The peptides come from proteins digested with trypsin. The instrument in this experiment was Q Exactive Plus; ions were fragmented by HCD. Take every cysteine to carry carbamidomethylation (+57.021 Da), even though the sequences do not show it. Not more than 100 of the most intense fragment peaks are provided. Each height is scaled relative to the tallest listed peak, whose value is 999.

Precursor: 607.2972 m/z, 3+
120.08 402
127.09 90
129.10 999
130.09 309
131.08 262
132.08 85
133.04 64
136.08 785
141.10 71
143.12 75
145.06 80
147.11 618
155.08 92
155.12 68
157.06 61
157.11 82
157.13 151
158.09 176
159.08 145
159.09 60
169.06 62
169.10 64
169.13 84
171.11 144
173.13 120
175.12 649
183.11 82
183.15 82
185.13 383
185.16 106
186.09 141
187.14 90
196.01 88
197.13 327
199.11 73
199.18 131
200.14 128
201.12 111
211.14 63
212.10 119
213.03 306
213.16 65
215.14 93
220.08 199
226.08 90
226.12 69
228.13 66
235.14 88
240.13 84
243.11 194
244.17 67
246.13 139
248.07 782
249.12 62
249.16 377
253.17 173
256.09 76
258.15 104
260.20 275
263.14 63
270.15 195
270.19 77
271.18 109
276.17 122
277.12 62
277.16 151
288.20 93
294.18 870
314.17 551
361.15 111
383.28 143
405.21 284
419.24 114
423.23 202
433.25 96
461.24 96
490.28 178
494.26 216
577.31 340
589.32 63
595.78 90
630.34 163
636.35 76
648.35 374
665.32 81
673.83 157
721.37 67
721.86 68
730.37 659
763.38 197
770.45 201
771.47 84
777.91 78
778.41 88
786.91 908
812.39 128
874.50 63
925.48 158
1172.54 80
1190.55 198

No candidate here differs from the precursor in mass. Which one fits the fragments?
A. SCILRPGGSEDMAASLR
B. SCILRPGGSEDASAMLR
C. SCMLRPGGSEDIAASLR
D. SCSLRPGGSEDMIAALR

It is B, SCILRPGGSEDASAMLR.

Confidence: confident, 99%
Fragment annotation: 133.04 imm. C(cam), 157.11 y1-H2O+, 158.09 y1-NH3+, 175.12 y1+, 212.10 int PGG, 220.08 a2+, 248.07 b2+, 270.19 y2-H2O+, 271.18 y2-NH3+, 288.20 y2+, 361.15 b3+, 383.28 int ILR, 419.24 y3+, 490.28 y4+, 577.31 y5+, 595.78 y12++, 630.34 b5+, 648.35 y6+, 665.32 y13-NH3++, 673.83 y13++, 721.37 y14-H2O++, 721.86 y14-NH3++, 730.37 y14++, 763.38 y7+, 777.91 y15-H2O++, 778.41 y15-H2O++ 13C, 786.91 y15++, 1172.54 b11+, 1190.55 y12+